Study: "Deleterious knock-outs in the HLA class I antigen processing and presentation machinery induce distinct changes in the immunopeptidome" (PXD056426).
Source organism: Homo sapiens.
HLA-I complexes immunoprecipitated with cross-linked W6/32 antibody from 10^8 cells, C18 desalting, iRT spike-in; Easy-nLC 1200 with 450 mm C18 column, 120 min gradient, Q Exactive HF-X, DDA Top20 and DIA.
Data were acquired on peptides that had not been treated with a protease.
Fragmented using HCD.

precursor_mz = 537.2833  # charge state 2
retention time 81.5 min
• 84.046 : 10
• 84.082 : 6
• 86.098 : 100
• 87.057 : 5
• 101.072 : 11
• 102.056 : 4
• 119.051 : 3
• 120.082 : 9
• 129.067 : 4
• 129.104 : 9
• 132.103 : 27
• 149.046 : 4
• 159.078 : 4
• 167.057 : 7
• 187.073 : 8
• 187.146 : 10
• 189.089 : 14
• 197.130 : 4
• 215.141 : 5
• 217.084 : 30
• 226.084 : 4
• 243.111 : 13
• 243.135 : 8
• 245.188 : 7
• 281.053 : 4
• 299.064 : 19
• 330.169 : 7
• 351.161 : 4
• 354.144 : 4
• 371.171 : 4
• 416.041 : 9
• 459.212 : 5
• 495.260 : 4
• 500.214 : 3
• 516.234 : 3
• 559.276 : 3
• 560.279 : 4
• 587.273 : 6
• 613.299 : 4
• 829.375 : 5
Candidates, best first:
1. SEIEGANQLL 99%
Mods: none; Theoretical neutral mass: 1072.5401 Da; Error: +11.2 ppm; Bond coverage: 7 of 9; Measured neutral mass: 1072.552 Da; Order not fixed by the main ion series: S1-E2, N7-Q8
Assigned peaks: [(86.10, "imm. L/I"), (217.08, "b2+"), (132.10, "y1+"), (189.09, "a2+"), (243.11, "internal NQ"), (101.07, "imm. Q"), (84.05, "imm. E-H2O"), (187.07, "internal EG"), (243.14, "internal EI"), (245.19, "y2+"), (330.17, "b3+"), (587.27, "b6+"), (215.14, "internal EI-CO"), (87.06, "imm. N"), (829.38, "b8+"), (459.21, "b4+"), (159.08, "internal EG-CO"), (102.06, "imm. E"), (371.17, "internal GANQ"), (129.07, "internal GA"), (559.28, "a6+"), (516.23, "b5+")]